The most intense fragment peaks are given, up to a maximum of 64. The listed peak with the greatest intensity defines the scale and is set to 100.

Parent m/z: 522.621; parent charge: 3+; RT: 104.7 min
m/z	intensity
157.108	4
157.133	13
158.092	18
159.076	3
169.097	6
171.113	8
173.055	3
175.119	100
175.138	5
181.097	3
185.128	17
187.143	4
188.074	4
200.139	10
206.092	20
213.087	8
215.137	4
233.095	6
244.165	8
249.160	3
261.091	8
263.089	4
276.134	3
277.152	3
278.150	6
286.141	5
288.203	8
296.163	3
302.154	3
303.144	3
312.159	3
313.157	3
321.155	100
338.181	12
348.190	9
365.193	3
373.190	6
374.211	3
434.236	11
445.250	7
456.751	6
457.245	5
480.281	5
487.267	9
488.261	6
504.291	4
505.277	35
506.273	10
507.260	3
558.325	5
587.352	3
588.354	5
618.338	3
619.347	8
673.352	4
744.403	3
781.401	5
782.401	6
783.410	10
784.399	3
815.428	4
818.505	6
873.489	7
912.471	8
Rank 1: GLMAIPAPAADLAAQR
Reliability: 98%
Mods: none
Matched intensity: 28%
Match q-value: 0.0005
Order taken from the database: G1-L2, I5-A7, A14-Q15
Peak assignments:
157.108	4	y1-H2O
157.133	13	?
158.092	18	y1-NH3
159.076	3	?
169.097	6	?
171.113	8	b2
173.055	3	?
175.119	100	y1
175.138	5	?
181.097	3	?
185.128	17	?
187.143	4	?
188.074	4	?
200.139	10	?
206.092	20	?
213.087	8	?
215.137	4	?
233.095	6	?
244.165	8	?
249.160	3	?
261.091	8	?
263.089	4	?
276.134	3	?
277.152	3	?
278.150	6	?
286.141	5	?
288.203	8	?
296.163	3	?
302.154	3	b3
303.144	3	?
312.159	3	?
313.157	3	?
321.155	100	?
338.181	12	?
348.190	9	?
365.193	3	?
373.190	6	b4
374.211	3	y3
434.236	11	?
445.250	7	y4
456.751	6	y9^2
457.245	5	?
480.281	5	?
487.267	9	?
488.261	6	?
504.291	4	?
505.277	35	?
506.273	10	?
507.260	3	?
558.325	5	y5
587.352	3	?
588.354	5	?
618.338	3	?
619.347	8	?
673.352	4	y6
744.403	3	y7
781.401	5	?
782.401	6	?
783.410	10	?
784.399	3	?
815.428	4	y8
818.505	6	?
873.489	7	?
912.471	8	?

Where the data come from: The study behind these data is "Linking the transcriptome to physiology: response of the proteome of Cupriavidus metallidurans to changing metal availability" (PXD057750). The sample is from Cupriavidus metallidurans CH34. Conditions of this sample: medium: Tris-buffered mineral salt medium with sodium gluconate. Digested with trypsin. The instrument was Orbitrap Exploris 480, and the fragmentation method was HCD.